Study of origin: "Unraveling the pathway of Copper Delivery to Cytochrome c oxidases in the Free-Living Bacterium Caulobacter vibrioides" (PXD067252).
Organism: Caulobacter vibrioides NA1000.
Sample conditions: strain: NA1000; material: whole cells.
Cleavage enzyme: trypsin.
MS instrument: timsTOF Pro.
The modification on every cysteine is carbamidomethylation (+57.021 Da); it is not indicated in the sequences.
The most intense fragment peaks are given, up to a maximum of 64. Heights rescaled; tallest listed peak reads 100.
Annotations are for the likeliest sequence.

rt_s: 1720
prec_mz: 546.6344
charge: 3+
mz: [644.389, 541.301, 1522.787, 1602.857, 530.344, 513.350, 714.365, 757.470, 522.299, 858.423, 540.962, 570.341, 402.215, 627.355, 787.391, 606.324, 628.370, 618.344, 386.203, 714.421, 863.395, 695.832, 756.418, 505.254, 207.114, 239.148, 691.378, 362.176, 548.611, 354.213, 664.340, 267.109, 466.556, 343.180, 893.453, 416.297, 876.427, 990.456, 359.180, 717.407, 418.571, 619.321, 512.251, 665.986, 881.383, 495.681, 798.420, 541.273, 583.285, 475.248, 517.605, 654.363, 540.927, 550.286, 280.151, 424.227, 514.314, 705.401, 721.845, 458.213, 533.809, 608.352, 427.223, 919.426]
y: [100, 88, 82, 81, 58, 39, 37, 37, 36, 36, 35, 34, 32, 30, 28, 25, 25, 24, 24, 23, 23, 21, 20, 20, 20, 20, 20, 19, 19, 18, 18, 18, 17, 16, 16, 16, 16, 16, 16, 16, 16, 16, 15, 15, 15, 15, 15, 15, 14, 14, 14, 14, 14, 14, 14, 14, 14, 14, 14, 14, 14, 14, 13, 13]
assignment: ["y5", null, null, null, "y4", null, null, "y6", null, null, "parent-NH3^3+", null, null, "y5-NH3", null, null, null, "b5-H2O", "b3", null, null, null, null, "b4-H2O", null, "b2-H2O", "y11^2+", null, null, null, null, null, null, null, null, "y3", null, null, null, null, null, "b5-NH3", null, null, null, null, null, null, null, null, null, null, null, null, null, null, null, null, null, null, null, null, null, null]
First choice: QKEHLNMLNNLKR, probability 99%
Monoisotopic mass: 1636.8831 Da
Mass error: -1.1 ppm
Backbone bonds with an ion: 6 of 12
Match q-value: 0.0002
Taxon: Caulobacter vibrioides
Observed mass: 1636.881 Da
Residues whose order the peaks leave open: Q1-K2, H4-M7, L11-R13